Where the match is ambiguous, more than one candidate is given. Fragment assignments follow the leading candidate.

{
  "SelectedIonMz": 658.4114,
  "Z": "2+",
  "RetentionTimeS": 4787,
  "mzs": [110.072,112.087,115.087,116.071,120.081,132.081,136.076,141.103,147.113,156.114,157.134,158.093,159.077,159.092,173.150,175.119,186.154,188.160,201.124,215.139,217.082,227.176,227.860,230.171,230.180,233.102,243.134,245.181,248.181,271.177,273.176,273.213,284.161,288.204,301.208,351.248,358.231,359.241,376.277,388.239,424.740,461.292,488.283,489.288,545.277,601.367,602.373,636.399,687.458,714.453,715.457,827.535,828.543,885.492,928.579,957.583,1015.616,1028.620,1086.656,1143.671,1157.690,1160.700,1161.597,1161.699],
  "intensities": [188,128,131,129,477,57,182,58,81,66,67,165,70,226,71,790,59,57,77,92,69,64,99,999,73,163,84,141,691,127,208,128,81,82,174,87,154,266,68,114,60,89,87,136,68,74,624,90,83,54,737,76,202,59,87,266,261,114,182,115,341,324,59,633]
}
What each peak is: R-NH3 immonium 112.087, y1-NH3+ 158.093, y1+ 175.119, whole tag 230.171, y2-NH3+ 271.177, a1+ 273.213, y2+ 288.204, b1+ 301.208, y3+ 359.241, b2+ 388.239, a3+ 461.292, y4+ 488.283, b3+ 489.288, y5+ 601.367, b4+ 602.373, a5+ 687.458, y6+ 714.453, b5+ 715.457, y7+ 827.535, b6+ 828.543, y8+ 928.579, b7+ 957.583, y9+ 1015.616, b8+ 1028.620
Candidate sequences: {"[TMT6plex]-ASTLLIEALR": "99%"}
PTMs: a TMT 6/10/11-plex tag on the N-terminus; Theoretical neutral mass: 1314.8074 Da; Intensity explained: 49%; Bonds covered: 9 of 9; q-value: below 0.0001; Residues whose order the peaks leave open: none

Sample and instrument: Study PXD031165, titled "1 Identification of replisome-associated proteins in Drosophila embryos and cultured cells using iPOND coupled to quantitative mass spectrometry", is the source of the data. The sample comes from Drosophila melanogaster. Experimental condition: extract: iPOND streptavidin pull-down of EdU-labelled nascent chromatin; multiplexed conditions: EdU pulse and thymidine chase replicates. Protease for the digest: trypsin. The fragmentation method was HCD.